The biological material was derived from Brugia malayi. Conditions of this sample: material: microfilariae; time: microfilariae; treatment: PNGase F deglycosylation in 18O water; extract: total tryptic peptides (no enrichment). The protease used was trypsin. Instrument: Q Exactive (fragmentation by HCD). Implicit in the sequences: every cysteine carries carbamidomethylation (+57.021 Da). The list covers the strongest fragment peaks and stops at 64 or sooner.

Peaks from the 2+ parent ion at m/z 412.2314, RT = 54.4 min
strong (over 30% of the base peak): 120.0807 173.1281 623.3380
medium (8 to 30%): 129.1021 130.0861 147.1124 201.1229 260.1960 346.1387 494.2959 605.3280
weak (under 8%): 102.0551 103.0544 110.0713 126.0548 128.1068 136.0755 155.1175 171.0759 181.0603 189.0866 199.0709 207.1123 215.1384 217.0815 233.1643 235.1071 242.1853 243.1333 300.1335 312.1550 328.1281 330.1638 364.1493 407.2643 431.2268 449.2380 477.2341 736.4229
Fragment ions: 147.1124 (y1 +K), 260.1960 (y2 +I), 407.2643 (y3 +F), 494.2959 (y4 +S), 623.3380 (y5 +E), 736.4229 (y6 +L), 201.1229 (b2 +SL), 330.1638 (b3 +E), 129.1021 (y1-H2O), 130.0861 (y1-NH3), 242.1853 (y2-H2O), 605.3280 (y5-H2O), 312.1550 (b3-H2O), 173.1281 (a2), 189.0866 (ES-CO internal), 199.0709 (ES-H2O internal), 207.1123 (SF-CO internal), 215.1384 (LE-CO internal), 217.0815 (ES internal), 235.1071 (SF internal), 243.1333 (LE internal), 346.1387 (ESF-H2O internal), 364.1493 (ESF internal), 477.2341 (LESF internal), 102.0551 (immonium E), 120.0807 (immonium F)
Potential peptides:
- SLESFIK | almost certain
Chemical formula: C38H62N8O12
Theoretical neutral mass: 822.4487 Da
Error: -0.6 ppm
Explained intensity: 91%
Backbone bonds with an ion: 6 of 6
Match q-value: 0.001
From protein: Annexin (Bma-nex-2, A0A4E9FUF6)
Residues: 529-535
Organism: Brugia malayi